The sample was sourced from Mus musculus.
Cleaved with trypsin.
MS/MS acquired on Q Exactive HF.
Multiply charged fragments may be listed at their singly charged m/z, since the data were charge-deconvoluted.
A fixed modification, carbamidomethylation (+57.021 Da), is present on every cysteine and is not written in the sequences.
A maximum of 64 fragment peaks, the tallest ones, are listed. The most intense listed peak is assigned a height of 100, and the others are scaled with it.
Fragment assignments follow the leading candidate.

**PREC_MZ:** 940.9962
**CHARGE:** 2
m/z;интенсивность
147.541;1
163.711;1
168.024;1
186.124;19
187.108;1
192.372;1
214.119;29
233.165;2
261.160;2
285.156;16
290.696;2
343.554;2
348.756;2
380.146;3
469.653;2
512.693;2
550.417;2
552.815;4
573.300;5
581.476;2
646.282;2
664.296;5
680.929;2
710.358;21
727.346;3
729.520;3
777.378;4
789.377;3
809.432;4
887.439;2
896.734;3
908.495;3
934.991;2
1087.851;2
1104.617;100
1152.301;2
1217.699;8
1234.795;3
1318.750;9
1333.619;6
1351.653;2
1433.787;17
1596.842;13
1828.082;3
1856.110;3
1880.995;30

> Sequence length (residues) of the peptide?
Residue count: 18.

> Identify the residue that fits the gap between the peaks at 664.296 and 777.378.
Peak-to-peak difference 113.082; matches leucine or isoleucine (L/I), residue mass 113.084.

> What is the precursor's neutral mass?
Computed: 1879.978 Da. Method: (m/z − 1.00728) × 2.

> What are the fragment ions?
186.124: a2; 214.119: b2; 285.156: b3; 380.146: int(YDT); 552.815: y11^2; 573.300: y6; 646.282: b6-H2O; 664.296: b6; 710.358: y7; 777.378: b7; 809.432: y8; 908.495: y9; 1104.617: y11; 1217.699: y12; 1318.750: y13; 1433.787: y14; 1596.842: y15; 1880.995: prec

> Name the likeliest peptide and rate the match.
NVAYDTLPVVVHGNGPTK 0.99

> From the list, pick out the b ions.
b2, b3, b6 and b7.

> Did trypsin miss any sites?
None were missed.

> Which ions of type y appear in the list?
y6, y7, y8, y9, y11, y12, y13, y14 and y15.

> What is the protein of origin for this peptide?
Multifunctional procollagen lysine hydroxylase and glycosyltransferase LH3 (Plod3, Q9R0E1), residues 245 to 262.